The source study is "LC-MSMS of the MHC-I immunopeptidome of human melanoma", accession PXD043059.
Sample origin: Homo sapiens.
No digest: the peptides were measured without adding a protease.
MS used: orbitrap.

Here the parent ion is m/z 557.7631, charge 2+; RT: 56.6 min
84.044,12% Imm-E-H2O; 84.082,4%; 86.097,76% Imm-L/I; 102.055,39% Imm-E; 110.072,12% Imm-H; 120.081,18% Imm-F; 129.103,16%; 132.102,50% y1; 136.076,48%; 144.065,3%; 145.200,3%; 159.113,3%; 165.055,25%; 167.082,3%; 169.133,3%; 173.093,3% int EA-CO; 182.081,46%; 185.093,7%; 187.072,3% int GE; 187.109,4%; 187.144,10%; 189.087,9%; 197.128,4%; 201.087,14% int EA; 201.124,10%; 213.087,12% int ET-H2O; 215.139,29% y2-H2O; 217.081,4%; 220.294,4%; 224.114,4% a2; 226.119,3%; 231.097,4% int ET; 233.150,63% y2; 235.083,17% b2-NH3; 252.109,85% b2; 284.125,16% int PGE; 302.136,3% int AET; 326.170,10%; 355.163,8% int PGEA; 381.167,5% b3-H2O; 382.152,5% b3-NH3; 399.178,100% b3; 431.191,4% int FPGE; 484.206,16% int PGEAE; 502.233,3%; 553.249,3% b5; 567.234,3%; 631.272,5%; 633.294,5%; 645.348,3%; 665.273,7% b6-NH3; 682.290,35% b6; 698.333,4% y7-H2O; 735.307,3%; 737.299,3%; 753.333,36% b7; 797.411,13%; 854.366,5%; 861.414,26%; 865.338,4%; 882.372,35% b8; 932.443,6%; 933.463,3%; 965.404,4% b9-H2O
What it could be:
  NHFPGEAETL - confident
Modified residues: none
Formula: C49H71N13O17
Theoretical neutral mass: 1113.5091 Da
Mass error: +2.3 ppm
Organism: Homo sapiens
Observed mass: 1113.512 Da
Residues whose order the peaks leave open: N1-H2, P4-G5